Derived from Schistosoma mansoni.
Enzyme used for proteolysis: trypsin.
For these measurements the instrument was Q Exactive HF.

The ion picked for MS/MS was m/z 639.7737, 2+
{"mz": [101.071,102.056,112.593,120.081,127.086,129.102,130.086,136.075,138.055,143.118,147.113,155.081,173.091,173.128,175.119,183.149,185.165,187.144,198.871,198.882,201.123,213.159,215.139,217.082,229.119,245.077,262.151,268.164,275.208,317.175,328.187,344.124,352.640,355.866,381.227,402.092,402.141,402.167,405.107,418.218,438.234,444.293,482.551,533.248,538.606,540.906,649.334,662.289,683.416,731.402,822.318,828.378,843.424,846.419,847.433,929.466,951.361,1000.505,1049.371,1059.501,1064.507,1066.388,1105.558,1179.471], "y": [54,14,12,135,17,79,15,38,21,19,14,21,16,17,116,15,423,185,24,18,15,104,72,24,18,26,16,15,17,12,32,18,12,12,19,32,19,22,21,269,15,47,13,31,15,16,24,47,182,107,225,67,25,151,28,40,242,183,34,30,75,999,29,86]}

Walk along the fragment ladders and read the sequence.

The precursor ion (m/z 639.7737, charge 2+) has a neutral mass of 1277.533 Da.

Here is the y series, read from the C-terminus and starting from water plus a proton (19.018):
y1 175.119: +156.101 = R
y3 418.218: +243.099 = tentatively D + Q, or E + N, or G + W, order unknown
y4 533.248: +115.030 = D
y5 662.289: +129.041 = E
y6 822.318: +160.029 = C(+57.02)
y7 951.361: +129.043 = E
y8 1066.388: +115.027 = D
y9 1179.471: +113.083 = L/I
Subtract the last y ion from the whole peptide (MH+): 99.07 = V

b ladder from the N-terminus, baseline proton = 1.007:
b2 213.159: +212.152 = tentatively L/I + V, order unknown
b3 328.187: +115.028 = D

Result: VLDEC(+57.02)ED[243.099 Da]R, incomplete where a mass is shown. Any L could be I.

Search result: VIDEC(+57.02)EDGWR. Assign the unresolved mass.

GW weighs 243.101, for the gap of 243.099.
Total: 1277.535 Da calculated, 1277.533 Da from the precursor.

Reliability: 99%
Explained peaks:
1066.388  y8
185.165  a2
418.218  y3
951.361  y7
822.318  y6
175.119  y1
213.159  b2
1179.471  y9
662.289  y5
1049.371  y8-17
328.187  b3
533.248  y4
245.077  internal DE
217.082  internal DE-28
405.107  internal DEC(+57.02)
229.119  internal ID
201.123  internal ID-28
102.056  imm E